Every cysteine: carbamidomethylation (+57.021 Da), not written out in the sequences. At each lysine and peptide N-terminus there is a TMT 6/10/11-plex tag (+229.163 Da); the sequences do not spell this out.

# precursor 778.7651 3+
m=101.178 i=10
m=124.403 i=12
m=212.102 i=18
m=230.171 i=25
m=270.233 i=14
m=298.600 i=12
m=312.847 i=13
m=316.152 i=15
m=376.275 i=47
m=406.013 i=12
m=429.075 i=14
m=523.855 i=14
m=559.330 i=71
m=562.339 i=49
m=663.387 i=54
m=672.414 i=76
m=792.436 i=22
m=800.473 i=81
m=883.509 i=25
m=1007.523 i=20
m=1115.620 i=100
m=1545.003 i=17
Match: DTILQTVDLVSQETGEK, 99%
Modifications: only the fixed ones; Calculated monoisotopic mass: 2333.2732 Da; Share of listed intensity explained: 81%; Bond coverage: 9 of 16; Taxon: Homo sapiens; Measured neutral mass: 2333.273 Da; Order not shown by the fragments: D1-I3, T6-D8, L9-V10, S11-Q12, G15-E16
Interpreted peaks:
- 230.17: tag ion
- 316.15: internal TVD
- 376.28: y1
- 559.33: b3
- 562.34: y3
- 663.39: y4
- 672.41: b4
- 792.44: y5
- 800.47: b5
- 883.51: b6-18
- 1007.52: y7
- 1115.62: b8

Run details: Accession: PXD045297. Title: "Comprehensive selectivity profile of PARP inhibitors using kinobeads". Biological source: Homo sapiens. Experimental condition: material: lysate mix of HEK293, K-562, HepG2 cells and placenta; method: kinobeads pull-down, TMT labelled. Digestion of the proteins employed trypsin.